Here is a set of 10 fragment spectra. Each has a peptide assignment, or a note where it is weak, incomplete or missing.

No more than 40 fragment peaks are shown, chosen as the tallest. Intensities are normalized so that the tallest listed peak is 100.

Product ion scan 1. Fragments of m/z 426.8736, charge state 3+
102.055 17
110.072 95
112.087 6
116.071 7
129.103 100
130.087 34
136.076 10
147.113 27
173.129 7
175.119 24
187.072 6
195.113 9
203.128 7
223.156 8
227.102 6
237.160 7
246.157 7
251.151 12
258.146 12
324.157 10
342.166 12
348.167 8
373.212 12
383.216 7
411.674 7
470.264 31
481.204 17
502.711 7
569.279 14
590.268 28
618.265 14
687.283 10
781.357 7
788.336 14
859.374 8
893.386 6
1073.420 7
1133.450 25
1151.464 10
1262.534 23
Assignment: HLDDHSTPPEK at M+3 - firm
From protein: Zinc finger protein 292 (ZNF292, O60281)
Fragment assignments:
102.055	E immonium
110.072	H immonium
129.103	y1-H2O
130.087	y1-NH3
147.113	y1
195.113	internal PP
223.156	a2
227.102	internal PE
251.151	b2
258.146	y2-H2O
324.157	internal PPE
348.167	b3-H2O
373.212	y3
470.264	y4
481.204	b4
590.268	a5
618.265	b5
687.283	b6-H2O
788.336	b7-H2O
893.386	y8-NH3

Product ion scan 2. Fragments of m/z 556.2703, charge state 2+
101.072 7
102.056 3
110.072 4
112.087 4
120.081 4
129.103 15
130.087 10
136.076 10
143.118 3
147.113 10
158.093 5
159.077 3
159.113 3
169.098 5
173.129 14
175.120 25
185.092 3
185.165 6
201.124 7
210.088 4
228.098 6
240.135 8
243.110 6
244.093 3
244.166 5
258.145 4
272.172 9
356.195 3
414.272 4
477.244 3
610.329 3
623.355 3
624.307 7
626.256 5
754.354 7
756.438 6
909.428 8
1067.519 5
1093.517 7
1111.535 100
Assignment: no confident match

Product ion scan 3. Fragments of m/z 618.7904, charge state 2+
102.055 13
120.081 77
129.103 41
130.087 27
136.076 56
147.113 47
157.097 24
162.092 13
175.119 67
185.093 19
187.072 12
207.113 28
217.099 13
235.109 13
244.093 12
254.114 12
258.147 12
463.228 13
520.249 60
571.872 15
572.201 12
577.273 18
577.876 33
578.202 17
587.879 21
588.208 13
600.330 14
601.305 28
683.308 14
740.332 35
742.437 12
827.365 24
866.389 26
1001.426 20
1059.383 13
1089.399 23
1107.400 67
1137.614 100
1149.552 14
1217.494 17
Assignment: SPSVSSPEPAEK plus a sodium ion in place of a proton (+21.982 Da), site not determined - tentative
Fragment assignments:
102.055	E immonium
129.103	y1-H2O
130.087	y1-NH3
147.113	y1
157.097	a2
185.093	b2
254.114	b3-H2O
258.147	y2-H2O
866.389	y8
1149.552	y11

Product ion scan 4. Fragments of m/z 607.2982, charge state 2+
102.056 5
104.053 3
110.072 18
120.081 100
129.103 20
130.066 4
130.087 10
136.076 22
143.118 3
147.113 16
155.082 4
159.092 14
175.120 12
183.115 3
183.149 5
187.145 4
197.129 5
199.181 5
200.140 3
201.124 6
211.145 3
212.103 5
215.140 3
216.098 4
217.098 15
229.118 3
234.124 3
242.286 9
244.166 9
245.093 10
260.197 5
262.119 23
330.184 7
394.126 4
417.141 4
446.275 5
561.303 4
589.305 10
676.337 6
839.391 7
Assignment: FNLYDDWLK - firm
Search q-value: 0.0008
From protein: Pre-mRNA-processing-splicing factor 8 (PRPF8, Q6P2Q9)
Fragment assignments:
120.081	F immonium
129.103	y1-H2O
130.087	y1-NH3
136.076	Y immonium
147.113	y1
159.092	W immonium
234.124	a2
245.093	b2-NH3
260.197	y2
262.119	b2
394.126	internal YDD
417.141	internal DDW
446.275	y3
561.303	y4
676.337	y5
839.391	y6

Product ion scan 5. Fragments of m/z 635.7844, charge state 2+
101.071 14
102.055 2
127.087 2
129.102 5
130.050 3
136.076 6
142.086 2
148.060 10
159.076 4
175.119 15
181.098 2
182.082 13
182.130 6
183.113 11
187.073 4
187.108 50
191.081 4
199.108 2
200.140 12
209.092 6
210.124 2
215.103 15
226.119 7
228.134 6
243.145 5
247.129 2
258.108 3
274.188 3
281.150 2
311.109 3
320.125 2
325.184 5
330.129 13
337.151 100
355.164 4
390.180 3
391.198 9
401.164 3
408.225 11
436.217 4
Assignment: DVDAAYM[Oxidation]NKVE - firm
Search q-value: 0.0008
Fragment assignments:
102.055	E immonium
130.050	y1-H2O
136.076	Y immonium
148.060	y1
187.108	a2
215.103	b2
247.129	y2
258.108	internal DAA
330.129	b3
390.180	internal M[Oxidation]NK
401.164	b4

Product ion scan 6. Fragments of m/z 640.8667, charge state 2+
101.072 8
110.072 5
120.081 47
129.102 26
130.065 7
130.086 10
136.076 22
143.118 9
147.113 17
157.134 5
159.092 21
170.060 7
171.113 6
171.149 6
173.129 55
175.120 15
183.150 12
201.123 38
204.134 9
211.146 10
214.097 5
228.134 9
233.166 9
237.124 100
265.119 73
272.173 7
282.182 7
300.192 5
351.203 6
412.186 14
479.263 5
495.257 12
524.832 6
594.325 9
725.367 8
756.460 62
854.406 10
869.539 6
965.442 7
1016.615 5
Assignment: TYFLPLANTLK - fair
Fragment assignments:
120.081	F immonium
129.102	y1-H2O
130.086	y1-NH3
136.076	Y immonium
147.113	y1
183.150	internal LP-CO
211.146	internal LP
237.124	a2
265.119	b2
282.182	internal PLA
412.186	b3
756.460	y7
869.539	y8
1016.615	y9

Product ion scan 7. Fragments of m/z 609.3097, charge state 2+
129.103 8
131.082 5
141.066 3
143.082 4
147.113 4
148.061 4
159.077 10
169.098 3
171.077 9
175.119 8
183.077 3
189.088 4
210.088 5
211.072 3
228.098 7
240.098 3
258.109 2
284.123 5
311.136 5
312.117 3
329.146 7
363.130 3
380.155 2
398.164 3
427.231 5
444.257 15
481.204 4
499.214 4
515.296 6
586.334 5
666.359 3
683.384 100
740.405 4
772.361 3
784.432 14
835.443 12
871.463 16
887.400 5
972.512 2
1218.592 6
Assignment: GTSTSTPAAPTAR - firm
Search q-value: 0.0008
From protein: Ribosomal L1 domain-containing protein 1 (RSL1D1, O76021)
Fragment assignments:
131.082	a2
141.066	b2-H2O
143.082	internal AA
159.077	b2
169.098	internal PA
171.077	internal TS-H2O
175.119	y1
189.088	internal TS
228.098	b3-H2O
329.146	b4-H2O
427.231	y4-NH3
444.257	y4
515.296	y5
586.334	y6
666.359	y7-NH3
683.384	y7
784.432	y8
871.463	y9
972.512	y10

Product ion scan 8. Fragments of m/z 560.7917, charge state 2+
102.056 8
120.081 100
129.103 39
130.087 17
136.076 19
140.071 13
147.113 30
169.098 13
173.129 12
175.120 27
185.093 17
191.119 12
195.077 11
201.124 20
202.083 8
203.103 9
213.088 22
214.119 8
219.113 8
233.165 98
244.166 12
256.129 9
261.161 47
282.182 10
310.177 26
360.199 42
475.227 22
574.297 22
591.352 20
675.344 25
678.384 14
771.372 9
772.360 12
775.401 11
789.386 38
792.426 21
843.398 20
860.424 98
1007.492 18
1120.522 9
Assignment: IFANTVDNAR - firm
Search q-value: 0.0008
From protein: Keratin, type I cytoskeletal 18 (KRT18, P05783)
Fragment assignments:
120.081	F immonium
173.129	internal TV-CO
175.120	y1
191.119	internal FA-CO
201.124	internal TV
219.113	internal FA
233.165	a2
261.161	b2
360.199	y3
475.227	y4
574.297	y5
675.344	y6
771.372	y7-H2O
772.360	y7-NH3
789.386	y7
843.398	y8-NH3
860.424	y8
1007.492	y9

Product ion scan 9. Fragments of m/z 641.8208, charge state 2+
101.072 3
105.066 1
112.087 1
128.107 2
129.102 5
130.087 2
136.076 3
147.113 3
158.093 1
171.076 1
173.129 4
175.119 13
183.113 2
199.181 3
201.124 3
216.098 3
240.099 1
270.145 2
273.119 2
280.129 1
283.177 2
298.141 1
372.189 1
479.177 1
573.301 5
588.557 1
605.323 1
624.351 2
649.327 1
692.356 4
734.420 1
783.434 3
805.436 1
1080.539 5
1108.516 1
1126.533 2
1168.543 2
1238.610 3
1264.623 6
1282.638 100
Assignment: unidentified

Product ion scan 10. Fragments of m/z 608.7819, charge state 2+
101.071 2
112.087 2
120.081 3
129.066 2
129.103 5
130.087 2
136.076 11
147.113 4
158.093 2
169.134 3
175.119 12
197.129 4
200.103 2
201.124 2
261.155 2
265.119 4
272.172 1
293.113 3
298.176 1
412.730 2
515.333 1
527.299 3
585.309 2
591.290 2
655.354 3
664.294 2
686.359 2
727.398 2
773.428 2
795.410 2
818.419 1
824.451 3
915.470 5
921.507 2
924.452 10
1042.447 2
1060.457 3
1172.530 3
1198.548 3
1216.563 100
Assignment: YEELQQTAGR plus a sodium ion in place of a proton (+21.982 Da), site not determined - speculative
Fragment assignments:
101.071	Q immonium
112.087	R-NH3 immonium
136.076	Y immonium
158.093	y1-NH3
175.119	y1
265.119	a2
293.113	b2
773.428	y7
924.452	y8
1042.447	b9
1216.563	precursor

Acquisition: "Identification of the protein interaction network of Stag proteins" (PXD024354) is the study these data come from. The sample material stems from Homo sapiens. The study maps chromatin-bound STAG1 (SA1) interaction partners in HCT116 cells with and without acute auxin-induced RAD21 (cohesin) degradation. SA1 immunoprecipitations from untreated, auxin-treated, control siRNA and SA1 siRNA cells, plus IgG mock pulldowns, were compared by label-free quantification in three biological replicates. Enzyme used for proteolysis: trypsin. The instrument was Q Exactive. Where isotope peaks gave a fragment's charge, it was converted to its singly charged m/z.